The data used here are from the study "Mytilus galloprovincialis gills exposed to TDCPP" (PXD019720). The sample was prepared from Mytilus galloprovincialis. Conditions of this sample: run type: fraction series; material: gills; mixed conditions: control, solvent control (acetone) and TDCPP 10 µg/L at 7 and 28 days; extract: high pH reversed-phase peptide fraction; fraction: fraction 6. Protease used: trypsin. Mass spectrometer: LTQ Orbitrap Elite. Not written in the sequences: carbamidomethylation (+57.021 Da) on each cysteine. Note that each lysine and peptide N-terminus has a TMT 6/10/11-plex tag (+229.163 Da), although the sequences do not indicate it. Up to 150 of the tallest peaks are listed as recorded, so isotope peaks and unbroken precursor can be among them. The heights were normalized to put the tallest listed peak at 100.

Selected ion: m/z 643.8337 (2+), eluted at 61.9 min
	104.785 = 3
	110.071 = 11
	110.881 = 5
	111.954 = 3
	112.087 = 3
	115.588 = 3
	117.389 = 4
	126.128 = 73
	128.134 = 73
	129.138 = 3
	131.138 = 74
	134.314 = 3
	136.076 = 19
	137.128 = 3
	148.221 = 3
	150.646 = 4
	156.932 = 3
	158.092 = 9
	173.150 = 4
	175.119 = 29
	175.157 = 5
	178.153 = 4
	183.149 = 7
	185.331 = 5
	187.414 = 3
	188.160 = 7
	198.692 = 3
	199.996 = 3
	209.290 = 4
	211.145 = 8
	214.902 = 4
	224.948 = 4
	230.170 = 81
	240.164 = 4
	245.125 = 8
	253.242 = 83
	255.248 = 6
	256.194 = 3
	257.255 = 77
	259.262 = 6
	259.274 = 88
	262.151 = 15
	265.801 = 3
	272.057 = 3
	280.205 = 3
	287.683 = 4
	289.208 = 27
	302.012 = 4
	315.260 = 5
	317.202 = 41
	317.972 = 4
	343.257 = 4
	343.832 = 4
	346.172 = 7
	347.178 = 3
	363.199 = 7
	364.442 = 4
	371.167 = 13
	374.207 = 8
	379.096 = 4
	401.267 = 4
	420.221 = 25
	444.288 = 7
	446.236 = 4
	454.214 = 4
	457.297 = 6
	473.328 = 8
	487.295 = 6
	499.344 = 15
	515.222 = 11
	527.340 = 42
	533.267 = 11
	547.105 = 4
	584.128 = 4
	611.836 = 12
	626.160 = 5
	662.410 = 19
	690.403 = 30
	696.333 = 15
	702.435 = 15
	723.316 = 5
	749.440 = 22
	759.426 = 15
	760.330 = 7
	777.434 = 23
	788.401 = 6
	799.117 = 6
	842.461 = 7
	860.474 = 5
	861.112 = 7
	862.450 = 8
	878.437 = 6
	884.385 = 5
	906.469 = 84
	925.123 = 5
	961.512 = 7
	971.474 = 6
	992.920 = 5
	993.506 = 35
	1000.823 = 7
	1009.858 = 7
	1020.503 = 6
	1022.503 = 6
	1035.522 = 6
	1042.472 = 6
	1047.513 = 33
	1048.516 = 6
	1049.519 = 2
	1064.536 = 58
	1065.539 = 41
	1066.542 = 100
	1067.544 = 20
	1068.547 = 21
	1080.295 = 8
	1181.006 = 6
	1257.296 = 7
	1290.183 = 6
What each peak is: 175.119: y1, 262.151: y2, 363.199: y3, 760.330: y6, 317.202: b1, 527.340: b3, 690.403: b4, 777.434: b5, 158.092: y1-17, 245.125: y2-17, 346.172: y3-17, 446.236: y4-64, 533.267: y5-64, 696.333: y6-64, 906.469: y8-64, 759.426: b5-18, 860.474: b6-64, 289.208: a1, 499.344: a3, 662.410: a4, 749.440: a5, 611.836: p-64^2, 374.207: PLY internal, 112.087: R-17 immonium, 136.076: Y immonium, 230.170: cleaved tag, 126.128: reporter, 128.134: reporter, 129.138: reporter, 131.138: reporter, 347.178: y3-17+i
Likeliest peptide: SPLYSM(+15.99)TSR, confident
Modifications: oxidation on M6; Elemental formula: C52[13C]4H92N13[15N]O18S; Calculated mass: 1285.6539 Da; Explained intensity: 44%; Cleavages seen: 7 of 8; Organism: Mytilus galloprovincialis; Neutral mass: 1285.653 Da